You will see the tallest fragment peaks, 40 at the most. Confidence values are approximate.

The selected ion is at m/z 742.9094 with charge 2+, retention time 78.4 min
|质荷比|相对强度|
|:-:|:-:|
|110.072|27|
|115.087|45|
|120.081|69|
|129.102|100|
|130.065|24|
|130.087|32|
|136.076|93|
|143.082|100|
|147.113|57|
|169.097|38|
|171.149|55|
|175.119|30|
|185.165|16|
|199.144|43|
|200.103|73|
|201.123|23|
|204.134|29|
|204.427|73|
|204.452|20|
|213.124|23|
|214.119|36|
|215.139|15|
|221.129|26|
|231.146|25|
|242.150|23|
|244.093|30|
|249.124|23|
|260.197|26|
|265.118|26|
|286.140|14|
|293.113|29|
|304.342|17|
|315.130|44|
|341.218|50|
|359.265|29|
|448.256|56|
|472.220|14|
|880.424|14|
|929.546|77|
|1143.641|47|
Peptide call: AAAQDVGVEWVVIK (confident, 99%)
Modified residues: none
Chemical formula: C68H109N17O20
Calculated monoisotopic mass: 1483.8035 Da
Precursor error: +0.5 ppm
Observed mass: 1483.804 Da
Peptide ends: one end was not made by the enzyme
Marked peaks:
a2	115.09
y1-H2O	129.10
y1-NH3	130.09
b2	143.08
y1	147.11
b3	214.12
y2	260.20
int. GVE	286.14
int. AQD	315.13
y3	359.27
int. GVEW	472.22
y8	929.55
y10	1143.64

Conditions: Protein digestion was performed with trypsin. Instrument for these spectra: Q Exactive.